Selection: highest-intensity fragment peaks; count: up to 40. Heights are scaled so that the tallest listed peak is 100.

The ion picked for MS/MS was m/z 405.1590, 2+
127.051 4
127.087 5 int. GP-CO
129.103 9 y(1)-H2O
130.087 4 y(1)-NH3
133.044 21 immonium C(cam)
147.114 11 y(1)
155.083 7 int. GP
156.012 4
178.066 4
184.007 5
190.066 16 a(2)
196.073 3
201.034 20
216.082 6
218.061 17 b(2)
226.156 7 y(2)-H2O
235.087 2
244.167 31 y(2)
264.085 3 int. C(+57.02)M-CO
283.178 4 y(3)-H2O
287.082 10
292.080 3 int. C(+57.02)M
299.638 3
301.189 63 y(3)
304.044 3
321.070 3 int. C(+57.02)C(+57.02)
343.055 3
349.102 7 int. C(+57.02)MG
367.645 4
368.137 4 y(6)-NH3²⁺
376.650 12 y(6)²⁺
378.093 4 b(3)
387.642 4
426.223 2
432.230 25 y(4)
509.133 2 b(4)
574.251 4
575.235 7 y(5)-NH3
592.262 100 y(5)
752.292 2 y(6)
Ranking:
- GC(+57.02)C(+57.02)MGPK 0.99
Mods: carbamidomethylation on C2 and carbamidomethylation on C3
Molecular formula: C30H52N10O10S3
Theoretical neutral mass: 808.3030 Da
Error: +0.5 ppm
Share of listed intensity explained: 82%
Order not shown by the fragments: none

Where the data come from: Species sampled: Trichoplusia ni. Conditions of this sample: strain: High Five cells; material: purified recombinant human UBR4/KCMF1/CALM1 complex with copurified insect proteins; extract: HisTrap affinity and size-exclusion purification. Protease: trypsin. Instrument: Orbitrap Exploris 480; fragmentation: HCD.